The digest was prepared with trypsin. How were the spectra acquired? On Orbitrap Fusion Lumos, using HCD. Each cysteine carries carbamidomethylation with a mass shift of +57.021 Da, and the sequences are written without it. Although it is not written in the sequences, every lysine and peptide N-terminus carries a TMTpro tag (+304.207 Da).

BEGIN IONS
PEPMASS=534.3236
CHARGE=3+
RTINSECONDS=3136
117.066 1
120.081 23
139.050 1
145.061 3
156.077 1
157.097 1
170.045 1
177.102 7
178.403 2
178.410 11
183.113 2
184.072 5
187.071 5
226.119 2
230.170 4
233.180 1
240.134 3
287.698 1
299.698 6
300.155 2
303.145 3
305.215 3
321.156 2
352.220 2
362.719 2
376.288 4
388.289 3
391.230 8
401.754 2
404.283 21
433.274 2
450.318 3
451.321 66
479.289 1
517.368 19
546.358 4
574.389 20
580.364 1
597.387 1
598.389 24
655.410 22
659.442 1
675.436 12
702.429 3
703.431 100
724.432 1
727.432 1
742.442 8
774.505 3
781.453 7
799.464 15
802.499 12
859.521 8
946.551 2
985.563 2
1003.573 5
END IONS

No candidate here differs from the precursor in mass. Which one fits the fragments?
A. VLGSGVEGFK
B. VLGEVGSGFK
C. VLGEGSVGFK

Candidate B, VLGEVGSGFK.

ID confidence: almost certain
What each peak is: internal GS-CO (117.066) | imm. F (120.081) | internal GS (145.061) | internal VG (157.097) | internal GE (187.071) | y2^2 (299.698) | internal LGE (300.155) | intact tag (305.215) | y4-H2O^2 (362.719) | a1 (376.288) | y5-H2O^2 (391.230) | b1 (404.283) | y1 (451.321) | b2 (517.368) | b3 (574.389) | y2 (598.389) | y3 (655.410) | a4 (675.436) | b4 (703.431) | y4-H2O (724.432) | y4 (742.442) | a5 (774.505) | y5-H2O (781.453) | y5 (799.464) | b5 (802.499) | b6 (859.521) | b7 (946.551) | b8-H2O (985.563) | b8 (1003.573)